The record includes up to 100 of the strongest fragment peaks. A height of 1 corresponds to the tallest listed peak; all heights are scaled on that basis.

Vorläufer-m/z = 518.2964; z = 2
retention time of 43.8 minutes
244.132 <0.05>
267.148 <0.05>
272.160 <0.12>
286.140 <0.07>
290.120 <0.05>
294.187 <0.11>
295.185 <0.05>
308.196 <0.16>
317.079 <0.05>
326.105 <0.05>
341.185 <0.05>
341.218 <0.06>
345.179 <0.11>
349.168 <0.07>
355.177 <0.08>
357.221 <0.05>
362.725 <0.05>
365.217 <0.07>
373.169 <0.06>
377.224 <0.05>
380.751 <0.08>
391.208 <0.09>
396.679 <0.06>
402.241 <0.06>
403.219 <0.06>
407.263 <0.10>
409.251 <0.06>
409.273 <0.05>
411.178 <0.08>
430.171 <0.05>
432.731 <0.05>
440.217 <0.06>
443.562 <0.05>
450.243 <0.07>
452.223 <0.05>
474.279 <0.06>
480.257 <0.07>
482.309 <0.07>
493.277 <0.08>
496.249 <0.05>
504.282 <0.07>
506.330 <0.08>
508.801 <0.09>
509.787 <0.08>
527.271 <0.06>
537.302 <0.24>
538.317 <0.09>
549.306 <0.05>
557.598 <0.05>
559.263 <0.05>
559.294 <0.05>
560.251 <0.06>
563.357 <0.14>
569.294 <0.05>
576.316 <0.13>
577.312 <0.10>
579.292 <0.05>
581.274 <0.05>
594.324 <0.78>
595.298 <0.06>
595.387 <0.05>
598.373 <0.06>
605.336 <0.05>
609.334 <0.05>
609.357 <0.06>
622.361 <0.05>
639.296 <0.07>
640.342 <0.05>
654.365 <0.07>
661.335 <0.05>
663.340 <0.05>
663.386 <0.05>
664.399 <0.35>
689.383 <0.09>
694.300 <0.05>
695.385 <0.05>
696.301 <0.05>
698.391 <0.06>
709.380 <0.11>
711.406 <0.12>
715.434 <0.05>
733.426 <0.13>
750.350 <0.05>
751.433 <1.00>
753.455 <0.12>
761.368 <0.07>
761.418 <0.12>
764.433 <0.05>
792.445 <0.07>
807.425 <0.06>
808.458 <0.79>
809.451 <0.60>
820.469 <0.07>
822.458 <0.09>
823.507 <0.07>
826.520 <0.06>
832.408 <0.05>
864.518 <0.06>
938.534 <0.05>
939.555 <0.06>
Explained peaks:
mz,ion
267.148,b(3)-H2O+
407.263,y(3)+
506.330,y(4)+
509.787,parent-NH3++
563.357,y(5)+
664.399,y(6)+
733.426,y(7)-H2O+
751.433,y(7)+
864.518,y(8)+
First choice: NGISTGVIFK
ID confidence: near certain
Formula: C47H78N12O14; Mass error: +2.1 ppm; Backbone bonds with an ion: 6 of 9; Observed mass: 1034.578 Da

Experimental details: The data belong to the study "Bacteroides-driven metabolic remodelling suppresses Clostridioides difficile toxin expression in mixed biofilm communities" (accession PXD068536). The sample was obtained from Phocaeicola dorei CL02T00C15. The sample: strain: CL02T00C15; medium: SAB+ broth. Protease used: trypsin. Acquisition instrument: timsTOF Pro.